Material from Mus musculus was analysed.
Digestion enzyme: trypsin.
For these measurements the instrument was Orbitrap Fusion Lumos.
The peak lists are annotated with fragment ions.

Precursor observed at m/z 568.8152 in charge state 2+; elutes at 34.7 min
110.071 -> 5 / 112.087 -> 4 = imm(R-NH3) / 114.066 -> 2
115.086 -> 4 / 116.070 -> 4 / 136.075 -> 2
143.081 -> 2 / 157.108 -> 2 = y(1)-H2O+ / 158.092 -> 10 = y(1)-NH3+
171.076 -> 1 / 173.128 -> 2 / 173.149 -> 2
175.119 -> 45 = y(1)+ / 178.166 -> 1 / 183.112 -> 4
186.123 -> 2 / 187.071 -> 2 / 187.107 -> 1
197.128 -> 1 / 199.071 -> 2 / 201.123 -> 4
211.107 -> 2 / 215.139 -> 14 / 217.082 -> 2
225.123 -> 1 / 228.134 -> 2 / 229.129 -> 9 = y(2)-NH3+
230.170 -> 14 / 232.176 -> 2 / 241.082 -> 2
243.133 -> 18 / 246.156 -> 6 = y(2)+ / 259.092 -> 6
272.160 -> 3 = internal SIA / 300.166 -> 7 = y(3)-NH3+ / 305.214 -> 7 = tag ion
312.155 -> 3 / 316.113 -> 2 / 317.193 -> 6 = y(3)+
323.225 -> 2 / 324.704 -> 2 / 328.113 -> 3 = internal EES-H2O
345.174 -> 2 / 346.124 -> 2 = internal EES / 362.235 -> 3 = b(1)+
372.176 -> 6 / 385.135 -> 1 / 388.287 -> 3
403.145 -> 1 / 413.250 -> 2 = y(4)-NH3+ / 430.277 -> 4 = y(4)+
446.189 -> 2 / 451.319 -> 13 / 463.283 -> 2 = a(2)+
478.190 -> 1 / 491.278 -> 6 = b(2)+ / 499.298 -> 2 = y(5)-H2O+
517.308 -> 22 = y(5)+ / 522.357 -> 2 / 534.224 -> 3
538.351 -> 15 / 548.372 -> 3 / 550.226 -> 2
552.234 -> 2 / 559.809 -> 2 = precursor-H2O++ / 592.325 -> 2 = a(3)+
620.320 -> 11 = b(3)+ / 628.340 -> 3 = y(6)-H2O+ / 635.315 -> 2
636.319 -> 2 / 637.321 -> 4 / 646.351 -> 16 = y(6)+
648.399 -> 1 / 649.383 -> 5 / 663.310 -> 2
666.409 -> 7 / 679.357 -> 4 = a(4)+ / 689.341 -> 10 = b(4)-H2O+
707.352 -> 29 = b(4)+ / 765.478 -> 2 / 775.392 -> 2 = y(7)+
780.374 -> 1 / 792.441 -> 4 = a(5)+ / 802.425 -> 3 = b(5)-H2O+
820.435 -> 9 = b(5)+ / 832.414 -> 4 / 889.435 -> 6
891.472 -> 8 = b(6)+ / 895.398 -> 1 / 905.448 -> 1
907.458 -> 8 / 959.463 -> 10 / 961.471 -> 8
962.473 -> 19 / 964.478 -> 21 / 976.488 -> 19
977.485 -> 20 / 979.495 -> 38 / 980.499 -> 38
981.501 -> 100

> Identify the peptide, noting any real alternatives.
#1 [+304.2071]-GEESIAAR, probability 99%

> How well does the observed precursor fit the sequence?
The theoretical m/z is 568.8152, which gives an error of 0.0 ppm.

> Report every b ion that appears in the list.
b1, b2, b3, b4, b5 and b6.